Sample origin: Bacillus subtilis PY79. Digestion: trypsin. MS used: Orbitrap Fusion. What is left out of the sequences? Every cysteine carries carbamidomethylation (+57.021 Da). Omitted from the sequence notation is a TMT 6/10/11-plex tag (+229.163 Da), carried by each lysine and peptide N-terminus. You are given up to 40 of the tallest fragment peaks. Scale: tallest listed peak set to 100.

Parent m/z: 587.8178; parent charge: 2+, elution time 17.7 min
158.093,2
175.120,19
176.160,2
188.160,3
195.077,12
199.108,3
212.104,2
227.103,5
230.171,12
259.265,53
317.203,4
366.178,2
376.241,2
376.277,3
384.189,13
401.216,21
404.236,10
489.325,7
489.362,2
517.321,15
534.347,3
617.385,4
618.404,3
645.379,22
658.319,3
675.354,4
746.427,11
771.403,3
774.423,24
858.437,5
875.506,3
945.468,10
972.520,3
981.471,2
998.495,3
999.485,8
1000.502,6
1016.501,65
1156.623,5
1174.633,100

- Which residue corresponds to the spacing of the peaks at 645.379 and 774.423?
  Taking the difference yields 129.044, in agreement with glutamate (E), residue mass 129.043.

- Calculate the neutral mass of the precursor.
  Neutral mass: 1173.621 Da; formula: (m/z − 1.00728) × 2.

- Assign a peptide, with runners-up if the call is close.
  SSIQEPER 99%

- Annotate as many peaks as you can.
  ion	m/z
y1-NH3	158.093
y1	175.120
intact tag	230.171
b1	317.203
a2	376.241
y3-NH3	384.189
y3	401.216
b2	404.236
a3	489.325
b3	517.321
a4	617.385
b4	645.379
y5	658.319
a5	746.427
y6	771.403
b5	774.423
y7	858.437
parent	1174.633

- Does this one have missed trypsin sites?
  It has none.

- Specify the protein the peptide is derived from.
  Oxaloacetate tautomerase YisK (yisK, O06724), residues 212 to 219.

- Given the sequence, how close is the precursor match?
  The error is +1.5 ppm, given a calculated m/z of 587.8169.